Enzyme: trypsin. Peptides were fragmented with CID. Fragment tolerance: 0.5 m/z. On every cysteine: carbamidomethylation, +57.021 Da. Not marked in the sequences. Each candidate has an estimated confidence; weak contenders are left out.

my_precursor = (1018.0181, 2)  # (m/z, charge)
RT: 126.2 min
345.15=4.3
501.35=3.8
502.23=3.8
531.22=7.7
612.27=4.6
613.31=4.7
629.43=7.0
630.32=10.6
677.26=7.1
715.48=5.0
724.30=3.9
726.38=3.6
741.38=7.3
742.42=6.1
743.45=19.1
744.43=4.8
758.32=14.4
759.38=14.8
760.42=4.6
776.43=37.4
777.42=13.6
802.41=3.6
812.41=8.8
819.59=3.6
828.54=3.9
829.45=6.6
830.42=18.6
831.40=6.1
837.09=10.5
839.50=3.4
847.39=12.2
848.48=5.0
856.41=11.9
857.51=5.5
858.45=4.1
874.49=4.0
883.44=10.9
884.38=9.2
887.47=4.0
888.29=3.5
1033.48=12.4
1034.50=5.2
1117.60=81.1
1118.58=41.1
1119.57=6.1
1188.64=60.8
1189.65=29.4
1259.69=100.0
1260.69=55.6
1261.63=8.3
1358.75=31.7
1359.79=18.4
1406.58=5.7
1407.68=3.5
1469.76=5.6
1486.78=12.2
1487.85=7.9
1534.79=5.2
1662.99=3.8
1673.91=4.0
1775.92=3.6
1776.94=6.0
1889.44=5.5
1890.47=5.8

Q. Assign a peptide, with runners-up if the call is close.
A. NFTWQVAADPEFQQIIK - 0.99

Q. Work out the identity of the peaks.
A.
345.15  b3-H2O
501.35  y4
531.22  b4-H2O
629.43  y5
630.32  y11++
677.26  b5
758.32  b6-H2O
759.38  b6-NH3
760.42  b6-NH3 13C
776.43  b6 or y6
829.45  b7-H2O
830.42  b7-NH3
831.40  b7-NH3 13C
837.09  y14++
847.39  b7
848.48  b7 13C
1033.48  b9
1034.50  b9 13C
1117.60  y9
1118.58  y9 13C
1188.64  y10
1189.65  y10 13C
1259.69  y11
1260.69  y11 13C
1358.75  y12
1359.79  y12 13C
1406.58  b12
1407.68  b12 13C
1469.76  y13-NH3
1486.78  y13
1487.85  y13 13C
1534.79  b13
1775.92  b15